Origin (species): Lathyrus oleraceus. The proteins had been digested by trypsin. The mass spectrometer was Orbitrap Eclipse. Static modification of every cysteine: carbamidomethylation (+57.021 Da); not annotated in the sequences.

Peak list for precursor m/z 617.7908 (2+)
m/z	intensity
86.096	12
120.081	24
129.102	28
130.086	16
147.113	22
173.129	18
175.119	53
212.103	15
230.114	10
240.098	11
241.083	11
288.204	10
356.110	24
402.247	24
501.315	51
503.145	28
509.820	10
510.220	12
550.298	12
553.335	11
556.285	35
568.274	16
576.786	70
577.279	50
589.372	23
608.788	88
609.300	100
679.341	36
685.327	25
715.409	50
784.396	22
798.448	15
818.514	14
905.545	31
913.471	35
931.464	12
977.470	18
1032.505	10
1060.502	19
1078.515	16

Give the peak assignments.
608.788 = precursor-H2O 2+ | 175.119 = y1 | 501.315 = y4 | 715.409 = y6 | 913.471 = y8-CH4SO | 503.145 = b4-NH3 | 356.110 = b3-NH3 | 402.247 = y3 | 977.470 = y8 | 798.448 = y7-CH4SO | 86.096 = imm L/I | 241.083 = b2-NH3 | 240.098 = b2-H2O | 230.114 = a2 | 288.204 = y2

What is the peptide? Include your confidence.
QEDM(ox)VDVNLR
Assignment confidence: 99%
Alternatives: none
Another precursor seems to contribute: RNLGDEVFER (2+), giving 550.298 = y4 | 556.285 = b5 | 679.341 = y5 | 685.327 = b6 | 784.396 = b7 | 931.464 = b8 | 1060.502 = b9 | 1078.515 = y9